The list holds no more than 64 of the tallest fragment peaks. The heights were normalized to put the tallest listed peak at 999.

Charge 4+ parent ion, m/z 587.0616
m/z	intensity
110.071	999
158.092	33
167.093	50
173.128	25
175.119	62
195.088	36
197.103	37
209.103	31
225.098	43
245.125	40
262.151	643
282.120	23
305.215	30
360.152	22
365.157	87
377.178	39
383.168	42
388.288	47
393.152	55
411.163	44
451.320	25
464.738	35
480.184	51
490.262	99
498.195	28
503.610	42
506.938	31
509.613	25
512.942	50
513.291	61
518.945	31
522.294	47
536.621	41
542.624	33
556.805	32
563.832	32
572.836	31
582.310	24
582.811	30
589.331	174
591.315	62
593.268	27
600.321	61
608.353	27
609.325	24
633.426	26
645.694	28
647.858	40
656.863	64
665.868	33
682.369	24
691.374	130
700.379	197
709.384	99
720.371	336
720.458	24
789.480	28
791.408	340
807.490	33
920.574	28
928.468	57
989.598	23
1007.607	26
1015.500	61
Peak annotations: y1 +R at 175.119, y2 +S at 262.151, y3 +D at 377.178, y4 +I at 490.262, y5 +V at 589.331, y6 +M at 720.371, y7 +A at 791.408, y8 +H at 928.468, y8++ at 464.738, y9 +S at 1015.500, y15+++ at 645.694, y16+++ +H at 691.374, b4 at 411.163, b5 +S at 498.195, b7++ +LK[TMTpro] at 522.294, b9++ +SS at 609.325, b10++ +L at 665.868, b11++ +S at 709.384, b12+++ +H at 518.945, b13+++ +A at 542.624, y1-NH3 at 158.092, y2-NH3 at 245.125, y3-NH3 at 360.152, b4-H2O at 393.152, b5-H2O at 480.184, b6-H2O at 593.268, b7-H2O++ at 513.291, b8-H2O++ at 556.805, b9-H2O++ at 600.321, b10-H2O++ at 656.863, b11-H2O++ at 700.379, a4 at 383.168, int. GH-CO at 167.093, int. GH at 195.088, int. HS-CO at 197.103, int. HA at 209.103, int. HS at 225.098, int. SGH at 282.120, int. SLK[TMTpro] at 633.426, int. SLK[TMTpro]S at 720.458, immonium H at 110.071, whole tag at 305.215
Candidates: {"ESGHSLK[TMTpro]SSLSHAMVIDSR": 0.99}
Mass error: +1.8 ppm; Matched intensity: 85%; Protein: Sorting and assembly machinery component 50 homolog (Samm50, Q8BGH2); Neutral mass: 2344.217 Da

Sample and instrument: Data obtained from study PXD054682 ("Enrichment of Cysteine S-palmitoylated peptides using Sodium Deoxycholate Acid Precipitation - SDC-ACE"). The study covers Acyrthosiphon pisum and Mus musculus. Cleavage enzyme: trypsin. Fragmentation was carried out by HCD.